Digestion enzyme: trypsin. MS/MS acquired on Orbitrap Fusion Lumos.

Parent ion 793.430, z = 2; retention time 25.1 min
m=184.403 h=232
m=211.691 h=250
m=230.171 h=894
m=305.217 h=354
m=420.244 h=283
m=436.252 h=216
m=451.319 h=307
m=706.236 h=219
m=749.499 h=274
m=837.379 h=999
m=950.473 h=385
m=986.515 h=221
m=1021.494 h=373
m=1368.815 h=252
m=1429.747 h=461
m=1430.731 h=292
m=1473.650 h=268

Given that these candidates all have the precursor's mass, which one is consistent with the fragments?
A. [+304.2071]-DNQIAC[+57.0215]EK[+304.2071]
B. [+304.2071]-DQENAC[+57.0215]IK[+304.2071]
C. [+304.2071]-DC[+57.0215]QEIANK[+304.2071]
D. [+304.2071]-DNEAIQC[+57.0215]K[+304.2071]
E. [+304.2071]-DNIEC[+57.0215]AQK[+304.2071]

C fits best. Matching the b and y ions to the spectrum gives 2 for A, 2 for B, 6 for C, 2 for D and 2 for E.

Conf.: confident, 98%
Interpreted peaks: 837.379 -> b4, 950.473 -> b5, 1021.494 -> b6, 305.217 -> tag ion, 451.319 -> y1, 420.244 -> b1, 749.499 -> y4